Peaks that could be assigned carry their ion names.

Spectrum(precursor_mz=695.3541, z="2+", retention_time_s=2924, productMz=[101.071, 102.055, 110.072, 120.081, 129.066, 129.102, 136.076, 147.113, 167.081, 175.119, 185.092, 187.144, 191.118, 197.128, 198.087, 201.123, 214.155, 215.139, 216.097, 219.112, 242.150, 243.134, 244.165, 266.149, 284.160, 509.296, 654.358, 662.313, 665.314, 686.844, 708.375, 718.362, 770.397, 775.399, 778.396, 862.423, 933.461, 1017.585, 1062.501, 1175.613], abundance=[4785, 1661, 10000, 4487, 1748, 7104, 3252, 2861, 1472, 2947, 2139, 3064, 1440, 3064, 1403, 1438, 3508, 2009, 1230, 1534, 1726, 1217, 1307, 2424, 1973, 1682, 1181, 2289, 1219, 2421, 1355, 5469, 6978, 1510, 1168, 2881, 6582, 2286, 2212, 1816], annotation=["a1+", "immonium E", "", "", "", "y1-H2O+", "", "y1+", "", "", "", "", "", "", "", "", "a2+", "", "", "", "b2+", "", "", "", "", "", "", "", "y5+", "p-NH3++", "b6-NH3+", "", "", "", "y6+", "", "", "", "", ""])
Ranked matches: {"QIQNQLEEM[+15.9949]LK": "fairly confident, 90%"}
Mods: oxidation on M9; Molecular formula: C58H100N16O21S; Calculated monoisotopic mass: 1388.6970 Da; Mass error: -2.4 ppm; Intensity explained: 25%; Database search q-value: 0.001; Neutral mass: 1388.694 Da
Another precursor seems to contribute: QSLEASLAETEGR (2+, m/z 695.84): y1+ (175.119) | b2+ (216.097) | y6+ (662.313) | y7+ (775.399) | y8+ (862.423) | y9+ (933.461) | y10+ (1062.501)

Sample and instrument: The origin of the sample is Sus scrofa domesticus. The sample: strain: primary endometrial cells; material: extracellular vesicles from cell culture medium; medium: DMEM without fetal bovine serum. Digestion enzyme: trypsin. The instrument in this experiment was Q Exactive.